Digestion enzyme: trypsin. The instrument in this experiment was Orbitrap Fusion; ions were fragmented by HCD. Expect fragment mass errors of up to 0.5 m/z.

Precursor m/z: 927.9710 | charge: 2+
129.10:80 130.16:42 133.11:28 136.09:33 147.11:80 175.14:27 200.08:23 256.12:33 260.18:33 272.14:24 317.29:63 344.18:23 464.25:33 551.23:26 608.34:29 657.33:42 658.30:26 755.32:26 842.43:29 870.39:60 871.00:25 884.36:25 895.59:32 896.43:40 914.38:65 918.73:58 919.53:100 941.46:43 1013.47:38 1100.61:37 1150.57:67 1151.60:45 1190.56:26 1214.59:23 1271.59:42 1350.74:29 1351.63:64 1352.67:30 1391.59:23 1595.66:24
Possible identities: {"N[Deamidated]RGLAQGTDVSFGSFGLK": "95%"}
Modifications: deamidation on N1; Formula: C81H127N23O27; Calculated mass: 1853.9272 Da; Precursor error: +0.1 ppm; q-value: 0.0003; Observed mass: 1853.927 Da
Assigned peaks:
- y1-H2O, 129.10
- y1, 147.11
- b9, 914.38
- y3, 317.29
- y17++, 870.39
- precursor-H2O++, 918.73
- y9, 941.46
- b9-H2O, 896.43
- b10, 1013.47
- b11, 1100.61
- y4, 464.25
- y2, 260.18
- y8, 842.43
- y6, 608.34
- y5, 551.23
- y7, 755.32
- b2, 272.14
- b16, 1595.66
- b14, 1391.59
- y12, 1214.59